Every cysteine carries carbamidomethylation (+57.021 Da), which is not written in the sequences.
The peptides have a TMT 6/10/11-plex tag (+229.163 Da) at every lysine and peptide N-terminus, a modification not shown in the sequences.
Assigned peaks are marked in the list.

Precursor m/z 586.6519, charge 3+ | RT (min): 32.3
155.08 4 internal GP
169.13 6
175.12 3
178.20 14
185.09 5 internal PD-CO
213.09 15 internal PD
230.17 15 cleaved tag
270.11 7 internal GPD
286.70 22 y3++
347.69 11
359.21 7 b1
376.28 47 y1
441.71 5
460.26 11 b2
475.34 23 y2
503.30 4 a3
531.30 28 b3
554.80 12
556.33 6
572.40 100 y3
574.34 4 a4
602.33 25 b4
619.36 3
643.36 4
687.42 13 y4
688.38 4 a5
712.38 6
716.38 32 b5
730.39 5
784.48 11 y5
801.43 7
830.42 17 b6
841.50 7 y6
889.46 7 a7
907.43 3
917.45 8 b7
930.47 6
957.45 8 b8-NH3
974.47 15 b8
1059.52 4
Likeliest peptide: ETAANNSGPDPVK
Estimated confidence: secure, 99%
Precursor error: -1.3 ppm
Intensity explained: 82%
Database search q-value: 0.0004
Protein match: MAP7 domain-containing protein 1 (Map7d1, A2AJI0)
Position in protein: 740-752
Protein's organism: Mus musculus

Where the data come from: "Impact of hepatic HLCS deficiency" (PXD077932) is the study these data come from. In terms of species, the sample is from Mus musculus. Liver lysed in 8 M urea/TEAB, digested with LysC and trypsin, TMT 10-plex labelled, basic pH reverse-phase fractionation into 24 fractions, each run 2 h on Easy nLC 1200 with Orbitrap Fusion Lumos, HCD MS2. The sample: run type: fraction series; material: liver; genotype: Hlcs floxed; time: 24 h fasted; tmt mix: eGFP-injected control and iCre-injected Hlcs liver knockout; fraction: 23. Cleaved with trypsin. The mass spectrometer used was Orbitrap Fusion Lumos, with HCD as the fragmentation method.